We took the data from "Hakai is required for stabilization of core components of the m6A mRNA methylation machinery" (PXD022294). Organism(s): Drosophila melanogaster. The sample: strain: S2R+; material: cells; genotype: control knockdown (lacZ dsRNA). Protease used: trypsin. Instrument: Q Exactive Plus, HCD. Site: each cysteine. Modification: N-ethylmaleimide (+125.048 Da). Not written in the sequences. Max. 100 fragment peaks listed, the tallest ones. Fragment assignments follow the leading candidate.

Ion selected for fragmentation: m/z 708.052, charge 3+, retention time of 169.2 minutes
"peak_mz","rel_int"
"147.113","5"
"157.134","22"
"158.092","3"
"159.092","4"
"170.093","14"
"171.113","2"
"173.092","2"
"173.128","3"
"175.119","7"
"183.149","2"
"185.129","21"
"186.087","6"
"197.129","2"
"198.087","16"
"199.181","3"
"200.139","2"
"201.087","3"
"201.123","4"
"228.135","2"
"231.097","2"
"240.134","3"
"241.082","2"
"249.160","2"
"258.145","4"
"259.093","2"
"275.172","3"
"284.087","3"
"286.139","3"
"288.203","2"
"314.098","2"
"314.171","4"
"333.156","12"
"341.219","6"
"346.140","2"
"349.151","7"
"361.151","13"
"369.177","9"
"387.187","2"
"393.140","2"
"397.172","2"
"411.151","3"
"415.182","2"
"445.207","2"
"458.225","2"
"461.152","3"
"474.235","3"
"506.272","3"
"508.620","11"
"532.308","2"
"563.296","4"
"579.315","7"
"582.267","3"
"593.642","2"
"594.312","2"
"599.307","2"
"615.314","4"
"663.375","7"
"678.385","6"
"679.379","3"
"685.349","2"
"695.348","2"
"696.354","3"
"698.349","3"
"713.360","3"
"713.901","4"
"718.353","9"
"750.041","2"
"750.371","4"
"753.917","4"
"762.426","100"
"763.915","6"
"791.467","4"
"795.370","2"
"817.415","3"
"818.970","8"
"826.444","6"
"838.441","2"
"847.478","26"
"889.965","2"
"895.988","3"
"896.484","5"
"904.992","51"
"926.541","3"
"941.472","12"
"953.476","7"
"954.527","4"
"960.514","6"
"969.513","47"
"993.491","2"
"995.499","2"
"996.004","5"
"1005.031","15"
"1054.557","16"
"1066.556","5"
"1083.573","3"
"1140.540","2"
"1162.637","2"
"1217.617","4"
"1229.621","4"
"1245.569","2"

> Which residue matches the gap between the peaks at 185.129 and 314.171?
Difference 129.042, in line with glutamate (E) (residue mass 129.043).

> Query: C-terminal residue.
Arginine (R).

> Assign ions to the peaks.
[(175.119, "y1 +R"), (926.541, "y9"), (663.375, "y12^2 +GWR"), (713.901, "y13^2 +T"), (762.426, "y14^2 +P"), (818.970, "y15^2 +L"), (847.478, "y16^2 +G"), (904.992, "y17^2 +N(+0.98)"), (969.513, "y18^2 +E"), (1005.031, "y19^2 +A"), (185.129, "b2 +LA"), (314.171, "b3 +E"), (599.307, "b6 +N(+0.98)GL"), (696.354, "b7 +P"), (158.092, "y1-NH3"), (753.917, "y14-NH3^2"), (895.988, "y17-H2O^2"), (896.484, "y17-NH3^2"), (960.514, "y18-H2O^2"), (157.134, "a2"), (171.113, "int. GL"), (173.092, "int. AE-CO"), (173.128, "int. SL-CO"), (197.129, "int. PV"), (200.139, "int. LN-CO"), (201.087, "int. AE"), (201.123, "int. SL"), (228.135, "int. LN"), (240.134, "int. GSL-H2O"), (258.145, "int. GSL"), (286.139, "int. N(+0.98)GL"), (341.219, "int. LNL"), (415.182, "int. EN(+0.98)GL"), (159.092, "W immonium")]

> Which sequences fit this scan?
LAEN(+0.98)GLPTGWRPVGSLNLAR [confident, 99%]

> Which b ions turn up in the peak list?
b2, b3, b6 and b7.

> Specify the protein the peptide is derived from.
RE39339p (Pdpr, Q8MQN6), residues 139 to 158.

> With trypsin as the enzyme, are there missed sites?
No site was missed.